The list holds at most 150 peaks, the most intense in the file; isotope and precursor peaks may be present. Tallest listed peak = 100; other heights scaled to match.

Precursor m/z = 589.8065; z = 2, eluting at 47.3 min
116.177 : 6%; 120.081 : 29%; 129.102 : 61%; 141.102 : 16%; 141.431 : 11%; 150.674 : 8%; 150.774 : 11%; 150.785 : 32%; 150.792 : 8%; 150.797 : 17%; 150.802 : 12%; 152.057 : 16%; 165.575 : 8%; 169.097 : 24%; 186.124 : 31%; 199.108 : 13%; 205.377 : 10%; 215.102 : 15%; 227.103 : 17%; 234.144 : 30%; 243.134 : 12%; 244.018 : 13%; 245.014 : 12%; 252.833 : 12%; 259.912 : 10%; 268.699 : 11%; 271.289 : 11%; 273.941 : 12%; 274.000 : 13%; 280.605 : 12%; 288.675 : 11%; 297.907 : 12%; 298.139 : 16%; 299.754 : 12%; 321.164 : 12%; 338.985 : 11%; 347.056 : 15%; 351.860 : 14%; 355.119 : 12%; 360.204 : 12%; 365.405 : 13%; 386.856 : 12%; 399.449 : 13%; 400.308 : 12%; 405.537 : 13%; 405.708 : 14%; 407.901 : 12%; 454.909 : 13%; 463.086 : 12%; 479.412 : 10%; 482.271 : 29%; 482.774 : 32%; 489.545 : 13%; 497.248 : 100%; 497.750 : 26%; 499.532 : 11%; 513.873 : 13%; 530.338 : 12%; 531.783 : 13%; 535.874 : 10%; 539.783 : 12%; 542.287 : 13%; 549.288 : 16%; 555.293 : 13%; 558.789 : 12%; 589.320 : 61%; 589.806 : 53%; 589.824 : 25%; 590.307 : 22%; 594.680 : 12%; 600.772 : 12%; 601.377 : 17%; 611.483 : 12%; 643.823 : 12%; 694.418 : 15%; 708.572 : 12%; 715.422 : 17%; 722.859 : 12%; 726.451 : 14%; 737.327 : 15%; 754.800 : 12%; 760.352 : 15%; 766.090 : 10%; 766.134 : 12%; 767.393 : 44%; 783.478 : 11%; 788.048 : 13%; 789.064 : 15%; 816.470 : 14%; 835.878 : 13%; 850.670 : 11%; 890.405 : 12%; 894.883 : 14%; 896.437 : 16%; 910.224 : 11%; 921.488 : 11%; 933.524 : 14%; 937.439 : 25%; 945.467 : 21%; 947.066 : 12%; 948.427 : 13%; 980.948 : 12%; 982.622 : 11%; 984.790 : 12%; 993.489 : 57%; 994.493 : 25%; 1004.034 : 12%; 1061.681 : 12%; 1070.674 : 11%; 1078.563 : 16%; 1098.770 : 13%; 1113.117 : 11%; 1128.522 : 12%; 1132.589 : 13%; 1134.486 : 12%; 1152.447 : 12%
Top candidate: GKPEAFSLDSK
Estimated confidence: 0.99
Modified residues: none | Mass error: +0.5 ppm | Intensity explained: 29% | Bond coverage: 5 of 10 | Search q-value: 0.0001 | Organism: Chlamydomonas reinhardtii | Precursor neutral mass: 1177.598 Da
Assigned peaks:
120.081 → Imm-F
129.102 → y1-H2O
169.097 → b2-NH3
186.124 → b2
234.144 → y2
298.139 → int. PEA
497.248 → y9++
497.750 → y9++ M+1
549.288 → y5
589.806 → precursor++
590.307 → precursor++ M+1
767.393 → y7
896.437 → y8
945.467 → b9
993.489 → y9
994.493 → y9 M+1

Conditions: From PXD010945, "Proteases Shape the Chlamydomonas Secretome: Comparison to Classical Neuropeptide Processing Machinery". In terms of species, the sample is from Chlamydomonas reinhardtii. Recorded for this sample: material: soluble secretome of mating gametes; extract: SDS-PAGE gel slice, tryptic digest. The digesting enzyme was trypsin. Note that the instrument was Orbitrap Fusion.